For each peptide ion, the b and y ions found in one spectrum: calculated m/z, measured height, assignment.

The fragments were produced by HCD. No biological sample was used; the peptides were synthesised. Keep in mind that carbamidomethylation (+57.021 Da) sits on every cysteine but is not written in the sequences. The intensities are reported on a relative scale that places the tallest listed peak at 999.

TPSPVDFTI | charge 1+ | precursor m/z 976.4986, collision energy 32
199.1077 519 b2
233.1496 200 y2
286.1397 380 b3
383.1925 170 b4
482.2609 549 b5
597.2878 909 b6
691.3661 999 y6
744.3563 330 b7
778.3981 100 y7
845.4039 210 b8
875.4509 180 y8

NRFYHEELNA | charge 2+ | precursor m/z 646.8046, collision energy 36
204.0979 90 y2
271.1513 70 b2
317.1819 20 y3
359.6746 649 b5^2
418.2197 70 b3
424.1959 829 b6^2
488.7172 999 b7^2
545.2593 110 b8^2
581.2831 460 b4
602.2807 30 b9^2
718.3420 420 b5
847.3846 140 b6
976.4272 230 b7
1089.5112 30 b8

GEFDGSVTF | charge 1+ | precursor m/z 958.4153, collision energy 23
187.0713 35 b2
267.1339 93 y2
334.1397 46 b3
366.2024 35 y3
449.1667 116 b4
453.2344 35 y4
506.1881 93 b5
510.2558 70 y5
593.2202 430 b6
625.2828 116 y6
692.2886 999 b7
772.3512 174 y7
793.3363 593 b8

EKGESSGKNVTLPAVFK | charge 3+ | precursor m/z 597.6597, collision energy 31
147.1128 360 y1
197.1284 50 y3^2
258.1448 30 b2
281.1734 70 y5^2
294.1812 509 y2
315.1663 60 b3
393.2496 110 y3
402.1983 170 b8^2
459.2198 440 b9^2
464.2867 80 y4
508.7540 210 b10^2
531.2409 160 b5
558.8424 40 y10^2
559.2778 70 b11^2
561.3395 999 y5
615.8199 130 b12^2
618.2729 80 b6
630.8691 80 y12^2
664.3463 40 b13^2
674.4236 310 y6
675.2944 100 b7
699.8648 140 b14^2
749.3990 60 b15^2
767.4172 20 y15^2
775.4713 899 y7
803.3893 290 b8
874.5397 260 y8
917.4323 40 b9
988.5826 210 y9
1016.5007 30 b10
1230.6324 30 b12

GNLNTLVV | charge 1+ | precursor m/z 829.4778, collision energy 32
118.0863 56 y1
172.0717 619 b2
217.1547 225 y2
285.1557 999 b3
399.1987 267 b4
500.2463 886 b5
613.3304 830 b6
712.3988 366 b7

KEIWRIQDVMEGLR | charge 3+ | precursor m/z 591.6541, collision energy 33
175.1190 280 y1
258.1448 50 b2
288.2030 140 y2
303.1574 10 y5^2
345.2245 130 y3
357.2083 20 b5^2
371.2289 40 b3
474.2671 80 y4
477.7796 10 b7^2
535.2931 80 b8^2
584.8273 30 b9^2
605.3076 120 y5
608.8270 80 y10^2
650.3475 10 b10^2
701.8666 360 y11^2
704.3760 140 y6
758.4086 809 y12^2
819.4029 50 y7
822.9299 999 y13^2
947.4615 30 y8
1060.5455 20 y9

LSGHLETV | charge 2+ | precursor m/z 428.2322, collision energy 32
110.0706 320 H immonium
118.0863 649 y1
201.1234 240 b2
219.1339 519 y2
319.1689 50 b6^2
395.2037 999 b4
508.2878 300 b5
598.3195 90 y5
637.3304 400 b6
655.3409 90 y6
738.3781 180 b7
742.3730 340 y7

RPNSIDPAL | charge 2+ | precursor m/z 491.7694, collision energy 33
132.1019 120 y1
203.1390 30 y2
254.1611 30 b2
300.1918 110 y3
342.1772 80 b6^2
390.7036 70 b7^2
455.2361 50 b4
568.3202 80 b5
683.3471 999 b6
780.3999 50 b7
851.4370 230 b8

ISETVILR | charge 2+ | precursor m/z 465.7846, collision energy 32
175.1190 410 y1
201.1234 180 b2
288.2030 90 y2
401.2871 140 y3
500.3555 150 y4
601.4032 400 y5
730.4457 420 y6
817.4778 999 y7

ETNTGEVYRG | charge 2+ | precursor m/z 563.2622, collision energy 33
231.0975 60 b2
232.1404 110 y2
345.1405 10 b3
395.2037 360 y3
446.1881 10 b4
494.2722 549 y4
623.3148 310 y5
680.3362 999 y6
781.3839 440 y7
895.4268 430 y8
996.4745 40 y9